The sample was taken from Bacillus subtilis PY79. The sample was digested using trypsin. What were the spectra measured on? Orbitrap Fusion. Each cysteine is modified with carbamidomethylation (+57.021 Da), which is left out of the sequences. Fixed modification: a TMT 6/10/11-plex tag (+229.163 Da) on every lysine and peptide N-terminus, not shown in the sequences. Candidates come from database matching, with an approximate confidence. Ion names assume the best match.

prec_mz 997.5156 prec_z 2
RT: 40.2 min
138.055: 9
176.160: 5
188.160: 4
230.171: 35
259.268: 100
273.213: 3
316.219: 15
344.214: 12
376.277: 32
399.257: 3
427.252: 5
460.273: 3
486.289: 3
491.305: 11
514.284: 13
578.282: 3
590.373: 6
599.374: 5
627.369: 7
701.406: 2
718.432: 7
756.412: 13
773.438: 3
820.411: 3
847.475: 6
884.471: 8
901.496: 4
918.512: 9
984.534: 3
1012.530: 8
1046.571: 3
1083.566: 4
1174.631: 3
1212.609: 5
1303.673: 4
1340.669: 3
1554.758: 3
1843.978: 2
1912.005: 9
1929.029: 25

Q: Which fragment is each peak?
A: whole tag (230.17), a1 (316.22), b1 (344.21), y1 (376.28), b2-CH4SO (427.25), y2 (491.31), b3-CH4SO (514.28), b3 (578.28), y3 (590.37), b4-CH4SO (627.37), y4-NH3 (701.41), y4 (718.43), b5-CH4SO (756.41), b5 (820.41), y5 (847.48), b6-CH4SO (884.47), y6 (918.51), b7-CH4SO (1012.53), y7 (1046.57), b8-CH4SO (1083.57), y8 (1174.63), b9-CH4SO (1212.61), y9 (1303.67), b10-CH4SO (1340.67), b12-CH4SO (1554.76)

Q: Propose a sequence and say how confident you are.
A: NM(+15.99)SIEQQAEQVDK
Confidence: 0.99

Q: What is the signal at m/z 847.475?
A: For m/z 847.475, the assignment is y5: the last 5 residues (EQVDK), charge 1+.

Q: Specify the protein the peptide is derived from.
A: Inosine-5'-monophosphate dehydrogenase (guaB, P21879), residues 75 to 87.

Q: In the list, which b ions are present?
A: b1, b3 and b5.

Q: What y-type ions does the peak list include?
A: y1, y2, y3, y4, y5, y6, y7, y8 and y9.